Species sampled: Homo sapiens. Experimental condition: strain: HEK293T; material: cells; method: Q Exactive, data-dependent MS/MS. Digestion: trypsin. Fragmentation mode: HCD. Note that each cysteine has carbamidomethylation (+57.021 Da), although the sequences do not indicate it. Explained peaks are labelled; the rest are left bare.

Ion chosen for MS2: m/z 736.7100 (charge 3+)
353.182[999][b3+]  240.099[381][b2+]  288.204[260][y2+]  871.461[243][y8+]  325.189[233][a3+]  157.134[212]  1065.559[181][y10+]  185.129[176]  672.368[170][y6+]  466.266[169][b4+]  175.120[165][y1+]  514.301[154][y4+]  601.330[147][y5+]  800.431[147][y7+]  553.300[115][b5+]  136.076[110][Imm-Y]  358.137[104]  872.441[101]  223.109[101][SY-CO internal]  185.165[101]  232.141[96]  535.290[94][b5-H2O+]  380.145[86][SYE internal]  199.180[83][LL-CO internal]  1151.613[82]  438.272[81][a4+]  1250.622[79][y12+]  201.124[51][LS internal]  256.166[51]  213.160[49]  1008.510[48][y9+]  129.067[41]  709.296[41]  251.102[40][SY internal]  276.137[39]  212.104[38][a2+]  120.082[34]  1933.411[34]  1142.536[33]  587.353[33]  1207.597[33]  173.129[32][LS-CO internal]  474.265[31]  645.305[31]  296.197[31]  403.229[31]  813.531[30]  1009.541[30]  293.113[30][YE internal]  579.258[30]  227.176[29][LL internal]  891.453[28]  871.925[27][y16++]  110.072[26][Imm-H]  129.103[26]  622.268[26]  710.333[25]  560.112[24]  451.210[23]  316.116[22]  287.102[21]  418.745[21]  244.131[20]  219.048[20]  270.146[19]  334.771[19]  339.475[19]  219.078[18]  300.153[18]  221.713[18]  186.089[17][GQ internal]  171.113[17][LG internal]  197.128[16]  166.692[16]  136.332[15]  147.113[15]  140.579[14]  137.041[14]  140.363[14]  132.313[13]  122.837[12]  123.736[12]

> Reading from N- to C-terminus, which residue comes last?
R, that is, arginine.

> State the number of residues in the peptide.
The peptide has 20 residues.

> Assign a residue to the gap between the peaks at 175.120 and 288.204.
The separation is 113.084, consistent with leucine or isoleucine (L/I) at residue mass 113.084.

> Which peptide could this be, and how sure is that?
(-17.03)-QQLLSYELGQGHAQASPEIR
Confidence in the match: firm, 99%

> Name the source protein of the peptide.
SWI/SNF-related matrix-associated actin-dependent regulator of chromatin subfamily A-like protein 1 (SMARCAL1, Q9NZC9), residues 136 to 155.

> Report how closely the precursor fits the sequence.
The error is +5.0 ppm relative to the theoretical m/z of 736.7063.

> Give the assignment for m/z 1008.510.
m/z 1008.510 is assigned as y9+, that is, the last 9 residues (HAQASPEIR), charge 1+.